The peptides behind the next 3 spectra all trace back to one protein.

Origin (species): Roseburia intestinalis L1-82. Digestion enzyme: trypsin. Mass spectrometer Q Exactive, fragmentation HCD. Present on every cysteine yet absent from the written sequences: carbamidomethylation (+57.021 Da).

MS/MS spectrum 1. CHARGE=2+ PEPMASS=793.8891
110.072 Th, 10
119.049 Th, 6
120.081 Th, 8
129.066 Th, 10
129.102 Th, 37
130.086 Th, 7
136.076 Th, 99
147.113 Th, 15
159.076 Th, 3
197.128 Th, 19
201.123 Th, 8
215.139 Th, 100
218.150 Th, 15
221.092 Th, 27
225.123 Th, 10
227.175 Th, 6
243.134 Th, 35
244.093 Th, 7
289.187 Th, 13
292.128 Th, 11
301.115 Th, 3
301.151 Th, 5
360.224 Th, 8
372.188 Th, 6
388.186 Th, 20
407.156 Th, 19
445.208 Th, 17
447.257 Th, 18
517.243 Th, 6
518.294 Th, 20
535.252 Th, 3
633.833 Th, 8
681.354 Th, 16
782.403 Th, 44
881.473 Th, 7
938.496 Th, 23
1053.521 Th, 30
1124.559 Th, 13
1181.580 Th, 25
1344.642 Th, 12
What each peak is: 147.113 = y1 +K, 218.150 = y2 +A, 289.187 = y3 +A, 360.224 = y4 +A, 447.257 = y5 +S, 518.294 = y6 +A, 681.354 = y7 +Y, 782.403 = y8 +T, 881.473 = y9 +V, 938.496 = y10 +G, 1053.521 = y11 +D, 1124.559 = y12 +A, 1181.580 = y13 +G, 1344.642 = y14 +Y, 243.134 = b2 +EI, 129.102 = y1-H2O, 130.086 = y1-NH3, 201.123 = y2-NH3, 225.123 = b2-H2O, 388.186 = b3-H2O, 445.208 = b4-H2O, 215.139 = a2, 129.066 = int GA, 159.076 = int AS, 221.092 = int YG, 244.093 = int GAD, 292.128 = int YGA, 301.115 = int GADG, 301.151 = int ASAA, 407.156 = int YGAD, 136.076 = immonium Y
Potential peptides:
1. EIYGADGVTYASAAAK [0.99]

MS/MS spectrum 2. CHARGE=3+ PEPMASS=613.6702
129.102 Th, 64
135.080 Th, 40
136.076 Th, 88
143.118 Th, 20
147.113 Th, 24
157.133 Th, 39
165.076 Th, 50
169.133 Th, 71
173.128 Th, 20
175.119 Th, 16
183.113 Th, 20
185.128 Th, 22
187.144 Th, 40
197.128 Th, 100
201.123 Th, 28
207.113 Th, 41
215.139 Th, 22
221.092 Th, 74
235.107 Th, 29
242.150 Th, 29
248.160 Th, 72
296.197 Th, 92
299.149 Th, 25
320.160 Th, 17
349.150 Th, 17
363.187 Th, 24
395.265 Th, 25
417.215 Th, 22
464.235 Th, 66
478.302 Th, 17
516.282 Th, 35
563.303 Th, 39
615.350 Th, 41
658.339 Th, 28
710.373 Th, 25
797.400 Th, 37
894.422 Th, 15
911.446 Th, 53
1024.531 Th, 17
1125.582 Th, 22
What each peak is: 147.113 = y1 +K, 248.160 = y2 +T, 363.187 = y3 +D, 464.235 = y4 +T, 563.303 = y5 +V, 710.373 = y6 +F, 797.400 = y7 +S, 911.446 = y8 +N, 1024.531 = y9 +L, 1125.582 = y10 +T, 221.092 = b2 +YG, 320.160 = b3 +V, 417.215 = b4 +P, 516.282 = b5 +V, 615.350 = b6 +V, 129.102 = y1-H2O, 894.422 = y8-NH3, 169.133 = int VP-CO, 173.128 = int VT-CO, 183.113 = int VT-H2O, 187.144 = int TL-CO, 197.128 = int VP, 201.123 = int VT, 207.113 = int SF-CO, 215.139 = int TL, 235.107 = int SF, 296.197 = int VPV, 349.150 = int NSF, 395.265 = int VPVV, 136.076 = immonium Y
Potential peptides:
1. YGVPVVVTLNSFVTDTK [0.99]

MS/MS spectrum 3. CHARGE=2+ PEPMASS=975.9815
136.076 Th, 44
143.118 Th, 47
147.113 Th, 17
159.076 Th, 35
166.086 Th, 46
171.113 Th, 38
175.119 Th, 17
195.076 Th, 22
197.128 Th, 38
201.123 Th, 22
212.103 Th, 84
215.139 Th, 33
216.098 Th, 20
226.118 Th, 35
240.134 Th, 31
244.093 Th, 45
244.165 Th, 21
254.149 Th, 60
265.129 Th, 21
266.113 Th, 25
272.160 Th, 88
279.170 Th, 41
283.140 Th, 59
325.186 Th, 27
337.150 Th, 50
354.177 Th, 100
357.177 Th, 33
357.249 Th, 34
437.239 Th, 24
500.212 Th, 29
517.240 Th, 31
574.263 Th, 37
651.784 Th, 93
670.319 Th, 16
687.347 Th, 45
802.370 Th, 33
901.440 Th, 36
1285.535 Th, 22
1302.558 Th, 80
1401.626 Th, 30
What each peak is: 166.086 = y1 +F, 279.170 = y2 +L, 437.239 = y4 +TG, 212.103 = b2 +NP, 283.140 = b3 +A, 354.177 = b4 +A, 517.240 = b5 +Y, 574.263 = b6 +G, 687.347 = b7 +I, 802.370 = b8 +D, 901.440 = b9 +V, 1302.558 = b13, 1401.626 = b14 +V, 195.076 = b2-NH3, 265.129 = b3-H2O, 266.113 = b3-NH3, 337.150 = b4-NH3, 500.212 = b5-NH3, 670.319 = b7-NH3, 1285.535 = b13-NH3, 143.118 = int GI-CO, 159.076 = int TG, 171.113 = int GI, 197.128 = int IT-H2O, 215.139 = int IT, 240.134 = int PAA, 254.149 = int ITG-H2O, 272.160 = int ITG, 136.076 = immonium Y
Potential peptides:
1. NPAAYGIDVDDNGVITGLF [0.99]

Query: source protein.
Formate--tetrahydrofolate ligase (fhs, C7GE64).

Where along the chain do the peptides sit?
YGVPVVVTLNSFVTDTK (370-386), EIYGADGVTYASAAAK (454-469), NPAAYGIDVDDNGVITGLF (538-556).

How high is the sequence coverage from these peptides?
52 of 556 residues covered (9%).